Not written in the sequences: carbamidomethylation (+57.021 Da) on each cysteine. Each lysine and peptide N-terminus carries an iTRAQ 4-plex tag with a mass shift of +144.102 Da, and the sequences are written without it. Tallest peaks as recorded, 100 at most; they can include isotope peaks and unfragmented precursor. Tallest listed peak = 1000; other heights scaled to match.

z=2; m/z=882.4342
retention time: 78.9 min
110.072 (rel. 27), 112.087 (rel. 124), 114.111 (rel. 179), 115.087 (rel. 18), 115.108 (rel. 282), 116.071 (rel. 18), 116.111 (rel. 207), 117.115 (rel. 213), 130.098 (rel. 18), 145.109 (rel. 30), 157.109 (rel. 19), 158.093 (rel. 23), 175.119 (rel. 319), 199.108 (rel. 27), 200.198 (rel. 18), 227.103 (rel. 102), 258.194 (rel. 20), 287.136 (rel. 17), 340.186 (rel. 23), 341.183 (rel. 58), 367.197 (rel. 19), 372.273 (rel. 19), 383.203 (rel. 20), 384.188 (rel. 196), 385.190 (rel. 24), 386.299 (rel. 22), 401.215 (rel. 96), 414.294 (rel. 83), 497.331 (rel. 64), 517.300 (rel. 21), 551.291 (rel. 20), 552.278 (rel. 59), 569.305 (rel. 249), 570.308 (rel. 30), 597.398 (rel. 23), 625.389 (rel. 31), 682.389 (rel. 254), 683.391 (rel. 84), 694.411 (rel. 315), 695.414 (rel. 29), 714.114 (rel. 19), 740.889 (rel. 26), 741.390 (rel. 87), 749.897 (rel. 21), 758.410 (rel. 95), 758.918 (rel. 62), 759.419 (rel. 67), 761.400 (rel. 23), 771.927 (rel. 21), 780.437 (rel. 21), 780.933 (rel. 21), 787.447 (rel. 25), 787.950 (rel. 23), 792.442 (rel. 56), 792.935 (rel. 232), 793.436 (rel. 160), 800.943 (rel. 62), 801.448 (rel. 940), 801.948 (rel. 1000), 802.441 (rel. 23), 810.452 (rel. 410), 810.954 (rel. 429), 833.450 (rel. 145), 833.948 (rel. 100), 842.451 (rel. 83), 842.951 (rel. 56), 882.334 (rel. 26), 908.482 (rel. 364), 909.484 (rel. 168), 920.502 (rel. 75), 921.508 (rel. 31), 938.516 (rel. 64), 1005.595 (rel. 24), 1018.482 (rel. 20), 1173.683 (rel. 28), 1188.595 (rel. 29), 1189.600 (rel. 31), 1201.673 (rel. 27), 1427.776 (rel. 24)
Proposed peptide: LRM(ox)QS(ph)PELPAPER
Posterior probability: 99%
PTMs: oxidation on M3 and phosphorylation on S5
Chemical formula: C69[13C]3H123N21[15N]O25PS
Mass error: -1.2 ppm
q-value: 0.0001
Protein match: Protein scribble homolog (Scrib, Q80U72)
Location: 1481-1493
Species: Mus musculus
Precursor neutral mass: 1762.854 Da
Peak identities: 112.09 -> immonium R-NH3; 114.11 -> reporter ion; 115.11 -> reporter ion; 116.11 -> reporter ion; 117.12 -> reporter ion; 145.11 -> cleaved tag; 157.11 -> y1-H2O; 158.09 -> y1-NH3; 175.12 -> y1; 258.19 -> b1; 287.14 -> y2-NH3; 340.19 -> int. PEL; 383.20 -> y3-H2O; 384.19 -> y3-NH3; 385.19 -> y3-NH3 isotope; 386.30 -> a2; 401.22 -> y3; 414.29 -> b2; 497.33 -> b3-CH4SO; 551.29 -> y5-H2O; 552.28 -> y5-NH3; 569.31 -> y5; 570.31 -> y5 isotope; 625.39 -> b4-CH4SO; 682.39 -> y6; 683.39 -> y6 isotope; 758.41 -> b5-H3PO4; 759.42 -> b5-H3PO4 isotope; 833.45 -> prec-H3PO4++; 833.95 -> prec-H3PO4++ isotope; 908.48 -> y8; 909.48 -> y8 isotope; 1018.48 -> b7-CH4SO

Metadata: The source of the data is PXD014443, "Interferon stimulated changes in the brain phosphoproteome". Source organism: Mus musculus. Recorded for this sample: material: primary astrocytes; extract: singly phosphorylated peptides; fraction: 2. The protease here was trypsin. The spectra were recorded on Q Exactive.